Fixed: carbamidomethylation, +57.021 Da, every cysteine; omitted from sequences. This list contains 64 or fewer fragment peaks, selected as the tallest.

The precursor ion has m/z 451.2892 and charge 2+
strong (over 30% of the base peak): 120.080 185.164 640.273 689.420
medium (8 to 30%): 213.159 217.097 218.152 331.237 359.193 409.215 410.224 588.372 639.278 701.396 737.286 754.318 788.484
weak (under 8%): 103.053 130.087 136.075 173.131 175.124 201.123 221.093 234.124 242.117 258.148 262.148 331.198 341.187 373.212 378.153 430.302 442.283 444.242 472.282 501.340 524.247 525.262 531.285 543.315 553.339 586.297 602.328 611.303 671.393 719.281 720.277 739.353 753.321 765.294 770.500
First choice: LVTSAVIAK (near certain)
Modifications: none
Molecular formula: C41H76N10O12
Monoisotopic mass: 900.5644 Da
Intensity explained: 49%
Bonds covered: 7 of 8
Measured neutral mass: 900.564 Da
Matched peaks:
- 130.087: y1-NH3+
- 185.164: a2+
- 201.123: y2-NH3+
- 213.159: b2+
- 218.152: y2+
- 331.237: y3+
- 359.193: internal VTSA
- 430.302: y4+
- 442.283: p-H2O++
- 472.282: b5+
- 501.340: y5+
- 553.339: b6-H2O+
- 588.372: y6+
- 689.420: y7+
- 788.484: y8+

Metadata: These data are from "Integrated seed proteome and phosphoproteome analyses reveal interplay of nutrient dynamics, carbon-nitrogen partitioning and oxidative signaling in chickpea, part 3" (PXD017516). The material is from Cicer arietinum. The proteins were cleaved with trypsin. These spectra were measured on TripleTOF 6600.